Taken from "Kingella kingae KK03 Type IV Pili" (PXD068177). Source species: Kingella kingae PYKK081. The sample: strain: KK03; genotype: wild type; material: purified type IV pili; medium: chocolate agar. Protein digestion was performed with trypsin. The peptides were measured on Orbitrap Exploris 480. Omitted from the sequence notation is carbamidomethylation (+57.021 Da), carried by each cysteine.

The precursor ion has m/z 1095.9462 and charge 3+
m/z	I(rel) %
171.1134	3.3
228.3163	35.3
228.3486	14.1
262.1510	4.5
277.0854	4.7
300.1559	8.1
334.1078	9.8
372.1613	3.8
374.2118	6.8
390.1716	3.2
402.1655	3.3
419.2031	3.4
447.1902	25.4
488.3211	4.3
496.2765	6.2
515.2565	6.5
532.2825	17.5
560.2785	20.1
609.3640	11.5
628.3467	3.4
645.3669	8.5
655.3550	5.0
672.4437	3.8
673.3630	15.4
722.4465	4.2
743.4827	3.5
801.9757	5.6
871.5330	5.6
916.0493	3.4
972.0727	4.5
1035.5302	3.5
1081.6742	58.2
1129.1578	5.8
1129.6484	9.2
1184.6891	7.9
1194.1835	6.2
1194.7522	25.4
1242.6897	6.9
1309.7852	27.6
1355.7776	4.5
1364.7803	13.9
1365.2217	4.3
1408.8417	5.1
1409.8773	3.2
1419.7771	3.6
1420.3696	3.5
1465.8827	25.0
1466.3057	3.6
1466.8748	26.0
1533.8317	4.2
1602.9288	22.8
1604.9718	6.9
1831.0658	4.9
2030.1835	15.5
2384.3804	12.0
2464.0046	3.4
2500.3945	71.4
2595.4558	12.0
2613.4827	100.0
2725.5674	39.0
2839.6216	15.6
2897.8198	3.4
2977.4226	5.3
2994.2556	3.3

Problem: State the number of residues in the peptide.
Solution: Its length is 30 residues.

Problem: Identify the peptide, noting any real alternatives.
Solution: LGEM[Oxidation]LLLDQNLSLNLHGVDIPIQAALLISR [0.99]

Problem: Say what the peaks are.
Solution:
171.11  b_2
262.15  y_2
277.09  internal EM[Oxidation]
300.16  b_3
334.11  internal GEM[Oxidation]
372.16  internal EM[Oxidation]L-18
374.21  internal M[Oxidation]LL
390.17  internal EM[Oxidation]L
447.19  b_4
488.32  y_4
496.28  b_5-64
532.28  a_5
560.28  b_5
609.36  b_6-64
645.37  a_6
655.36  b_6-18
672.44  y_6
673.36  b_6
722.45  b_7-64
743.48  y_7
801.98  y_15^2+
871.53  y_8
972.07  y_18^2+
1081.67  y_10
1129.16  y_21^2+
1184.69  y_22-17^2+
1194.75  y_11
1309.79  y_12
1408.84  y_13
1465.88  y_14
1466.87  y_14 iso1
1602.93  y_15
2030.18  y_19
2500.39  y_23
2595.46  y_24-18
2613.48  y_24
2839.62  y_26